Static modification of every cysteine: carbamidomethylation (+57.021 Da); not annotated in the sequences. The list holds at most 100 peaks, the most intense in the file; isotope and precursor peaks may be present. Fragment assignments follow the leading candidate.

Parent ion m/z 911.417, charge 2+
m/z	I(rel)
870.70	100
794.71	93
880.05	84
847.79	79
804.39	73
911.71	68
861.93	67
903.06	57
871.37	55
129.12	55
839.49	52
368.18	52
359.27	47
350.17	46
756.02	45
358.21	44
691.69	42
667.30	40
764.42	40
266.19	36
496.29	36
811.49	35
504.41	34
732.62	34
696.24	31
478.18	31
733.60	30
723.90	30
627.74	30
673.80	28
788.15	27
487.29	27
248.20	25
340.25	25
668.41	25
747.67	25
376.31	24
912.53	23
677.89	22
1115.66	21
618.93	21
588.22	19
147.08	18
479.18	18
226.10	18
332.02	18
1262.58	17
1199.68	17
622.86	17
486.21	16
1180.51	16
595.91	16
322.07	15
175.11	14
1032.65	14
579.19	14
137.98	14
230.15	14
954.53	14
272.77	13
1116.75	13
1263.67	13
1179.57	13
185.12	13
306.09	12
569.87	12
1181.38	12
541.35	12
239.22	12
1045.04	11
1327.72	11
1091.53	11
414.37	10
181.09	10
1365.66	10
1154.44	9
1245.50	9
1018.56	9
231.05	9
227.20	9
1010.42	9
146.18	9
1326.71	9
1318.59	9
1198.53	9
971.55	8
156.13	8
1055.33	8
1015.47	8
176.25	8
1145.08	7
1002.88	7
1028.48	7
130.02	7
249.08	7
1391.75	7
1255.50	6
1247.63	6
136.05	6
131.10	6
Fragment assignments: 147.08 is y1 +K; 248.20 is y2 +T; 376.31 is y3 +Q; 504.41 is y4 +Q; 667.30 is y5 +Y; 804.39 is y6 +H; 1032.65 is y8 +LD; 1179.57 is y9 +M[+15.9949]; 1326.71 is y10 +M[+15.9949]; 368.18 is b3 +ETH; 496.29 is b4 +K; 1018.56 is b8; 1318.59 is b10 +HY; 723.90 is b11++ +Q; 129.12 is y1-H2O; 230.15 is y2-H2O; 358.21 is y3-H2O; 487.29 is y4-NH3; 1015.47 is y8-NH3; 350.17 is b3-H2O; 478.18 is b4-H2O; 340.25 is a3; 136.05 is imm. Y
Suggested sequence: ETHKM[+15.9949]M[+15.9949]LDHYQQTK, 0.99
Chemical formula: C76H120N22O26S2; Monoisotopic mass: 1820.8186 Da; Share of listed intensity explained: 26%; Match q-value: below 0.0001; Neutral mass: 1820.819 Da

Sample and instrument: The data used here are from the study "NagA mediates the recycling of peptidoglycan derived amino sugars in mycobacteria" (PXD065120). Organism(s): Mycolicibacterium smegmatis. Sample conditions: material: whole cells; medium: Middlebrook 7H9; time: mid-exponential phase (OD600 0.8); genotype: nagA deletion mutant. The proteins underwent trypsin digestion. Instrument: Orbitrap Fusion. Fragment m/z values are accurate only to about 0.5.